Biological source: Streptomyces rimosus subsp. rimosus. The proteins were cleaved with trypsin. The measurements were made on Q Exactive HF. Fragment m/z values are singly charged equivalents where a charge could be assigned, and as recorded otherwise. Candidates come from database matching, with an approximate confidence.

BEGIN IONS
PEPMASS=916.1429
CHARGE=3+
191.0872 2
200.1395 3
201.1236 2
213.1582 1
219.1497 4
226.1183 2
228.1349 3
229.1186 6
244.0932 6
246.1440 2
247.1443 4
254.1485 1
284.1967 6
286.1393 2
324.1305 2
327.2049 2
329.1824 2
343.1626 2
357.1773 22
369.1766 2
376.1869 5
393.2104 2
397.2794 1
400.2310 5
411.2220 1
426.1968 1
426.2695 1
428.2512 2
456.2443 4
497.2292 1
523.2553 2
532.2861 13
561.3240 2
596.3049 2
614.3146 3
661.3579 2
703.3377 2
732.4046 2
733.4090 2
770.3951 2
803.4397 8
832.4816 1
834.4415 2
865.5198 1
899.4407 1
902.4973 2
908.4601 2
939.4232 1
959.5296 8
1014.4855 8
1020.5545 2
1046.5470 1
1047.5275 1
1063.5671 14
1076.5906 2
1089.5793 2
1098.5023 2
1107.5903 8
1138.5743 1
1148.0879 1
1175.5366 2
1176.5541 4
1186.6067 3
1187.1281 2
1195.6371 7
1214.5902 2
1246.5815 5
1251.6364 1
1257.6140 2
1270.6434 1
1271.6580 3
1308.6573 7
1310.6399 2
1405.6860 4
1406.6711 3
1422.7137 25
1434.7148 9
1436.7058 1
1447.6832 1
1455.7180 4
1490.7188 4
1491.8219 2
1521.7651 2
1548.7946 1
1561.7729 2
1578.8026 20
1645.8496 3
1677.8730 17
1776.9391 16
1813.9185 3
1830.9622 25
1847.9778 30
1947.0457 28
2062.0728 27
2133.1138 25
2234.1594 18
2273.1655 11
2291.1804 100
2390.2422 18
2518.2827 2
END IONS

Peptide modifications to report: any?
Negative.

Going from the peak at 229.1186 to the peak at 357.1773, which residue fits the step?
Difference 128.0587, in line with glutamine (Q) (residue mass 128.0586).

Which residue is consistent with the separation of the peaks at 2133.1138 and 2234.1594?
The residue matching the gap of 101.0456 is threonine (T), residue mass 101.0477.

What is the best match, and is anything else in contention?
LDQVGTADVAVVGVPFDTGVSYRPGAR
Probability correct: 99%

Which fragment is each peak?
400.2310 (y4), 1063.5671 (y10), 532.2861 (y10(2+)), 1422.7137 (y13), 1578.8026 (y15), 1677.8730 (y16), 1776.9391 (y17), 1847.9778 (y18), 1947.0457 (y19), 2062.0728 (y20), 2133.1138 (y21), 2234.1594 (y22), 2291.1804 (y23), 2390.2422 (y24), 1195.6371 (y24(2+)), 229.1186 (b2), 357.1773 (b3), 456.2443 (b4), 614.3146 (b6), 899.4407 (b9), 1046.5470 (y10-NH3), 1405.6860 (y13-NH3), 1561.7729 (y15-NH3), 1830.9622 (y18-NH3), 2273.1655 (y23-H2O), 596.3049 (b6-H2O), 201.1236 (a2), 329.1824 (a3), 428.2512 (a4), 200.1395 (int(QV-CO)), 226.1183 (int(PGA)), 228.1349 (int(QV)), 244.0932 (int(DQ)), 254.1485 (int(GVP)), 286.1393 (int(ADV)), 327.2049 (int(AVVG)), 343.1626 (int(DQV))

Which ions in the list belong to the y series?
y4, y10, y13, y15, y16, y17, y18, y19, y20, y21, y22, y23 and y24.

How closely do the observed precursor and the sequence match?
The theoretical value, m/z 916.1435, yields a relative error of -0.6 ppm.

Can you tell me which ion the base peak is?
m/z 2291.1804, ion y23, the last 23 residues (GTADVAVVGVPFDTGVSYRPGAR), charge 1+.

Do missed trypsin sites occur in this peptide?
None.